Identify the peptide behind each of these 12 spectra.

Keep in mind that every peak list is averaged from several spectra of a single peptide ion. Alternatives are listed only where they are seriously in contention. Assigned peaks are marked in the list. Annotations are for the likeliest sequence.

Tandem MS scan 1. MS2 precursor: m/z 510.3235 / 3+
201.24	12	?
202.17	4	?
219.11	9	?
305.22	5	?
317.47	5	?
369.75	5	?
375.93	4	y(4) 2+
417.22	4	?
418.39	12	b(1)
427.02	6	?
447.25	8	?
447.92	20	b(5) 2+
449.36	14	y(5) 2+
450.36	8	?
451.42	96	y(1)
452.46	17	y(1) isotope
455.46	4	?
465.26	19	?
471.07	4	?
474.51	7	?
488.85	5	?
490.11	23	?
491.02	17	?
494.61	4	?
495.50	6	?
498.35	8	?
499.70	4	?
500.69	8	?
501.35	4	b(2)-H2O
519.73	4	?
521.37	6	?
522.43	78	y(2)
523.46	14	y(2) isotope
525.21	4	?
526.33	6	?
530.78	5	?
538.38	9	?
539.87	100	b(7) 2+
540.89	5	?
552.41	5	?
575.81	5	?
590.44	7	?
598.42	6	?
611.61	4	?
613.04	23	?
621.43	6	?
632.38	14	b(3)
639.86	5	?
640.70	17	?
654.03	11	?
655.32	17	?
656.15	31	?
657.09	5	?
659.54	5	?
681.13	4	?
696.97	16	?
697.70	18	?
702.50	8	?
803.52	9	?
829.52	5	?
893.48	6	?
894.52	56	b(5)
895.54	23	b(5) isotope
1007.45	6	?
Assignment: [iTRAQ8plex]-LTIFDIAK[iTRAQ8plex] [0.99]

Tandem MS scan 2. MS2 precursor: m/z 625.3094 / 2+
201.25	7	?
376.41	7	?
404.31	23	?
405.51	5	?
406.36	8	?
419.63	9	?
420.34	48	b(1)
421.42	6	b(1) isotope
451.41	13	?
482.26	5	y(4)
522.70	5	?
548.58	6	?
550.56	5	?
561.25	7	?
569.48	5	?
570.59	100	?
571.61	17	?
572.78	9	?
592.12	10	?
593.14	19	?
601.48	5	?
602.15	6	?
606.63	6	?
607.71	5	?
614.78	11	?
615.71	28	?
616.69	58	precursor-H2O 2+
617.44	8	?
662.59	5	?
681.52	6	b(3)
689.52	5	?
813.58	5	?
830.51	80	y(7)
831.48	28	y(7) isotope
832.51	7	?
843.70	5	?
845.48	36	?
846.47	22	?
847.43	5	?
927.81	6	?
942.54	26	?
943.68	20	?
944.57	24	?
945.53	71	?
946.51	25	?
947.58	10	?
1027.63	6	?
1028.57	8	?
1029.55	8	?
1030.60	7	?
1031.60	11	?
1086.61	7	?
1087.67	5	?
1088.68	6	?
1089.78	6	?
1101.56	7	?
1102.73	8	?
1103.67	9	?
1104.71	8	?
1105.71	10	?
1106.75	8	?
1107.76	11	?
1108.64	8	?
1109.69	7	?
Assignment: [iTRAQ8plex]-DFNSYGSR [0.85]

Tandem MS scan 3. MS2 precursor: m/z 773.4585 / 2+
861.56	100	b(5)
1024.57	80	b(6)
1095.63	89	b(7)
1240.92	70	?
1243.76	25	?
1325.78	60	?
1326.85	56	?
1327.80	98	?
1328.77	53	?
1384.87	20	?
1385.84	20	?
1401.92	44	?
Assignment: [iTRAQ8plex]-TVNEIYAK[iTRAQ8plex] [0.90]

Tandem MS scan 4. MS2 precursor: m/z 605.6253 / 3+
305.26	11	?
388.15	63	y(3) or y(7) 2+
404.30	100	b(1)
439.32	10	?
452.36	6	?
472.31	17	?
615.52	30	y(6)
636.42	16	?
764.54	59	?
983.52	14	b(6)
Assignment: [iTRAQ8plex]-VGM[Oxidation]SC[Carbamidomethyl]QGC[Carbamidomethyl]VGAVNR [0.90]

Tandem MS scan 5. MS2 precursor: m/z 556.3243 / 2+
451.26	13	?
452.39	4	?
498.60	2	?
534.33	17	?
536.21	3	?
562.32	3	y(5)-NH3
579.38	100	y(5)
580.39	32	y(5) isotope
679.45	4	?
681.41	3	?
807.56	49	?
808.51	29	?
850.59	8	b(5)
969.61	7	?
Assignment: [iTRAQ8plex]-LDFAVSR [0.90]

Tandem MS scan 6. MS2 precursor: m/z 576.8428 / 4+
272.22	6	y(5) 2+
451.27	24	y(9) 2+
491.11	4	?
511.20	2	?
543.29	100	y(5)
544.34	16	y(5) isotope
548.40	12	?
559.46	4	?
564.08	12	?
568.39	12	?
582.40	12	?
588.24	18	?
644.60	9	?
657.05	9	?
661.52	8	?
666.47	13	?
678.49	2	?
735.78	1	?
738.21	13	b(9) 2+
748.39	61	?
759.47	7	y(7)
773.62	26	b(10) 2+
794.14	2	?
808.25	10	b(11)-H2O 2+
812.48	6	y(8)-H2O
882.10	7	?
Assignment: [iTRAQ8plex]-K[iTRAQ8plex]IIGATNPAASEPGTIR [0.90]

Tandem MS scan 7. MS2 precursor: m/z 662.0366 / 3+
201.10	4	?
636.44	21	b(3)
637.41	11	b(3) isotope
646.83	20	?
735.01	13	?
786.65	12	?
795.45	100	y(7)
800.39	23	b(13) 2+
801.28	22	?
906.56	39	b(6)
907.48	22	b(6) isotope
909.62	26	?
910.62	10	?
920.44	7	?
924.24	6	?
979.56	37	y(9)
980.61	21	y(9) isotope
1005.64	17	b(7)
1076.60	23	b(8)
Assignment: [iTRAQ8plex]-TVMVGNVALGSEHPIR [0.90]

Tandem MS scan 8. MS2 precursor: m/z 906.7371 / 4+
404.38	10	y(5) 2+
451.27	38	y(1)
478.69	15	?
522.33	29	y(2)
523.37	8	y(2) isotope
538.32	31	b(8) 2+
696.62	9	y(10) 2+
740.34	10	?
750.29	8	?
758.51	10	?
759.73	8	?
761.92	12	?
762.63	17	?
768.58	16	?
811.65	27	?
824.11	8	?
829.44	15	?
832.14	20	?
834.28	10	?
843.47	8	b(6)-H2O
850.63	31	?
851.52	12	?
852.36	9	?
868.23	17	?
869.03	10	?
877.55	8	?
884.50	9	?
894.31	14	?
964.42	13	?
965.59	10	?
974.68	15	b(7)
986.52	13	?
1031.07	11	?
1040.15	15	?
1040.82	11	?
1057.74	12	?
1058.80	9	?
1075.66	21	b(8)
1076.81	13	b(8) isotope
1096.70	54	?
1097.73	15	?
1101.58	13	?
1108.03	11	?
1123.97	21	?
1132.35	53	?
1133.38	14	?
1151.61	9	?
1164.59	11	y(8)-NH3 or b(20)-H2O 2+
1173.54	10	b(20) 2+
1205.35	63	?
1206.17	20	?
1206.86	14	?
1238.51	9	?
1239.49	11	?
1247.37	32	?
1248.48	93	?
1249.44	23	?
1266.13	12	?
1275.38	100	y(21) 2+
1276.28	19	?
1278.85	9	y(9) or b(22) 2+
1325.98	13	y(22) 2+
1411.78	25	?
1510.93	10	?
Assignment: [iTRAQ8plex]-ADGLVTLTPSQDQEASSEVLPINFDGLAK[iTRAQ8plex] [0.90]

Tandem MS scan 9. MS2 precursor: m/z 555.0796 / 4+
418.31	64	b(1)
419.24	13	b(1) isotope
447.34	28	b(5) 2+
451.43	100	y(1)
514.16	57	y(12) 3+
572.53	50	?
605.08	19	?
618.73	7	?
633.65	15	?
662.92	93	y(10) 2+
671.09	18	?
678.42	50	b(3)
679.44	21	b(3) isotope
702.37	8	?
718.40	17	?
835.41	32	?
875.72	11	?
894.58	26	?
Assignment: [iTRAQ8plex]-IIFTNVGNPHALGQK[iTRAQ8plex] [0.90]

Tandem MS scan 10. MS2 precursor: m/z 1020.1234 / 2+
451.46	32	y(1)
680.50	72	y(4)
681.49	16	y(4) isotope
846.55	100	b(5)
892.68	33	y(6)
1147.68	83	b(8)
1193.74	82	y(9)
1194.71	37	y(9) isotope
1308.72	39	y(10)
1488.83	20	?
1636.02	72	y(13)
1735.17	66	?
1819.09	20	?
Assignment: [iTRAQ8plex]-VITLDMGLLVAGTK[iTRAQ8plex] [0.90]

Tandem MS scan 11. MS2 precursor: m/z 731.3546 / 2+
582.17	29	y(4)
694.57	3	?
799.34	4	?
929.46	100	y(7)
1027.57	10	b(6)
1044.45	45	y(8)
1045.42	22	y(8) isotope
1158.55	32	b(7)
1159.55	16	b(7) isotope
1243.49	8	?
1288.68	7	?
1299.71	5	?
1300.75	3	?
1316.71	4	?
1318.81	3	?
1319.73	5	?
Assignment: [iTRAQ8plex]-LDMSEFMER [0.99]

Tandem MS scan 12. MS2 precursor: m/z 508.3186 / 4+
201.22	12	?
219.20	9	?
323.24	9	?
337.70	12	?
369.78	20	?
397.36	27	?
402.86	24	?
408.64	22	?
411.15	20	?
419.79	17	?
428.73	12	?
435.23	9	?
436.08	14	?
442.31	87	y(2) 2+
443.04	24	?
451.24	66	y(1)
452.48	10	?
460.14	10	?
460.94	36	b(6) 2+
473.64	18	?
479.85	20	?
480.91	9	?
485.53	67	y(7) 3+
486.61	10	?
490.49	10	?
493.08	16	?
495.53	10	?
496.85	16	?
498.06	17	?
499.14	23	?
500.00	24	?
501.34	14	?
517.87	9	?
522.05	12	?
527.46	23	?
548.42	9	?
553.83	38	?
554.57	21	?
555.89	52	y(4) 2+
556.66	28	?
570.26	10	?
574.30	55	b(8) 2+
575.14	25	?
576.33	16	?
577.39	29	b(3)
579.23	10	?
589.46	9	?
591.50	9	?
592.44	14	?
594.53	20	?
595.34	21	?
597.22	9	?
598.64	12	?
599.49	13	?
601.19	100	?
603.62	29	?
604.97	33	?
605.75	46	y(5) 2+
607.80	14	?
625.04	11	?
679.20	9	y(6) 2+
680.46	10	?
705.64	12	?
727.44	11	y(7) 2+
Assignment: [iTRAQ8plex]-ASNPFVNLK[iTRAQ8plex]K[iTRAQ8plex] [0.99]

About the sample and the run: The sample was taken from Arabidopsis thaliana. The fragments were produced by CID. Low-resolution MS/MS; allow 0.5 m/z on fragment masses.